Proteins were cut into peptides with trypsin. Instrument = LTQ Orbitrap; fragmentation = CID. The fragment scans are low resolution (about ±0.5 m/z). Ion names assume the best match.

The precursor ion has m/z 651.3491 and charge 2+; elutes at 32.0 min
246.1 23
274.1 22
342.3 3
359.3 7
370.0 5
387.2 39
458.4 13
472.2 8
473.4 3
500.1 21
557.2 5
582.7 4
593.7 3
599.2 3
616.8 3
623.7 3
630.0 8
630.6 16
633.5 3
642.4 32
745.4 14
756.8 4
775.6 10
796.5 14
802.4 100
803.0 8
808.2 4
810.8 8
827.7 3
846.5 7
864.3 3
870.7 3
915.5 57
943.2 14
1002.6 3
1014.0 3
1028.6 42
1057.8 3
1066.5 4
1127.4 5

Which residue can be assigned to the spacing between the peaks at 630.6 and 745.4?
Taking the difference yields 114.8, in agreement with aspartate (D), residue mass 115.0.

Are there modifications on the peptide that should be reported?
Yes, modified as follows: carbamidomethylation on C1.

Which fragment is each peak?
458.4,y4+
630.6,y6+ +GD
745.4,y7+ +D
802.4,y8+ +G
915.5,y9+ +L
1028.6,y10+ +L
274.1,b2+ +C(cam)I
387.2,b3+ +L
500.1,b4+ +L
557.2,b5+ +G
943.2,b9+
1127.4,b11+ +AL
342.3,y3-NH3+
246.1,a2+
472.2,a4+
642.4,precursor-H2O++

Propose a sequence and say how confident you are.
C(cam)ILLGDGDVALR
ID confidence: near certain

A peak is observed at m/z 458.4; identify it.
You are looking at y4+ at m/z 458.4, which corresponds to the last 4 residues (VALR), charge 1+.

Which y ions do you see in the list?
y4, y6, y7, y8, y9 and y10.

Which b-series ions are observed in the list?
b2, b3, b4, b5, b9 and b11.